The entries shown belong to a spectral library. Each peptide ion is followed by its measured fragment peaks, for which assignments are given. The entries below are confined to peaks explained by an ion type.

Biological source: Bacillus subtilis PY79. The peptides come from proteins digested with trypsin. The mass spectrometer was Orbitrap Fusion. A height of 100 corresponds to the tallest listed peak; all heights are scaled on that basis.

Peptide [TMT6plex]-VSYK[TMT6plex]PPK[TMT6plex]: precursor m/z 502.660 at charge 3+
230.171	31	intact tag
301.245	5	a1
329.240	7	b1
376.277	15	y1
416.272	4	b2
473.330	9	y2
570.383	30	y3
579.336	4	b3
608.362	4	int(SYK[TMT6plex])
908.600	8	a4
927.642	5	y4
936.594	15	b4
1090.705	4	y5
1177.745	16	y6
1505.969	100	precursor
Match confidence: 99%

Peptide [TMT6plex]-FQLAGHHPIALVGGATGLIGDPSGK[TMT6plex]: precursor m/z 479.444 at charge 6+
110.072	46	H immonium
120.081	22	F immonium
230.171	95	intact tag
376.277	43	y1
377.241	18	b1
433.299	61	y2
505.300	16	b2
520.331	31	y3
617.385	33	y4
618.384	52	b3
746.443	12	b5
855.507	12	a6
883.503	47	b6
992.565	28	a7
1020.560	72	b7
1117.615	16	b8
1202.704	36	a9
1230.699	30	b9
1301.737	100	b10
1414.822	56	b11
1513.893	15	b12
1627.929	12	b14
Match confidence: 99%